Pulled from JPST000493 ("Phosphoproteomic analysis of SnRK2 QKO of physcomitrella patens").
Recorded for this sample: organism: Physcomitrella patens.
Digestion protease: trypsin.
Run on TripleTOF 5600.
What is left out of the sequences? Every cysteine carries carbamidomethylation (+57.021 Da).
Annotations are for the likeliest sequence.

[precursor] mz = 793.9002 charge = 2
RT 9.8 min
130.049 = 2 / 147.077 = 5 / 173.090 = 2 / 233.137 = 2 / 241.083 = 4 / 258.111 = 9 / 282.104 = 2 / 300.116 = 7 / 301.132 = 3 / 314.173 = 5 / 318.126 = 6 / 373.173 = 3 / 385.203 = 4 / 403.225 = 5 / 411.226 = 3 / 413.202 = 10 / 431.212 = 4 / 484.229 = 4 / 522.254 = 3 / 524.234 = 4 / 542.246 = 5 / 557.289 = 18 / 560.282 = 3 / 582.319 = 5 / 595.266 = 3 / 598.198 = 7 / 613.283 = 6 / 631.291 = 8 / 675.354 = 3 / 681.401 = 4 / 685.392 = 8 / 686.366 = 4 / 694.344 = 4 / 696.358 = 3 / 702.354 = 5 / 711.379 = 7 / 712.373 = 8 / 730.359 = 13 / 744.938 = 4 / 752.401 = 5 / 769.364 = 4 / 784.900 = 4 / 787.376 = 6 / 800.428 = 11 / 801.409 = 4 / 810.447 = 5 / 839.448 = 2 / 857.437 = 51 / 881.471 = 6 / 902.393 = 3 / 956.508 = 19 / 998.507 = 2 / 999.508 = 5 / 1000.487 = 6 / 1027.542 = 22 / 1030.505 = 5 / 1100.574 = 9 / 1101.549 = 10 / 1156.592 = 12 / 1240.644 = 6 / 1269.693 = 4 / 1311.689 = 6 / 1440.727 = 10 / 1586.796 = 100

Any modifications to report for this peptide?
No, none.

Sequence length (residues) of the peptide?
Residues: 15.

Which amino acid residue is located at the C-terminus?
Glutamine, written Q.

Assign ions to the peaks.
ion	m/z
y1 +Q	147.077
y5	557.289
y6 +K	685.392
y7 +D	800.428
y8 +G	857.437
y9 +V	956.508
y10 +A	1027.542
y11 +E	1156.592
y12 +L	1269.693
b3 +EST	318.126
b4 +L	431.212
b6 +EA	631.291
b7 +V	730.359
b8 +G	787.376
b9 +D	902.393
b10 +K	1030.505
b12 +PL	1240.644
b13 +A	1311.689
b14 +E	1440.727
y1-NH3	130.049
y2-H2O	258.111
b3-H2O	300.116
b4-H2O	413.202
b5-H2O	542.246
b6-H2O	613.283
b8-H2O	769.364
prec-H2O++	784.900
prec	1586.796
int. LEA	314.173
int. PLAE	411.226

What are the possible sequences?
ESTLEAVGDKPLAEQ, very strong

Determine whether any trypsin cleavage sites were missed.
Missed sites: 0.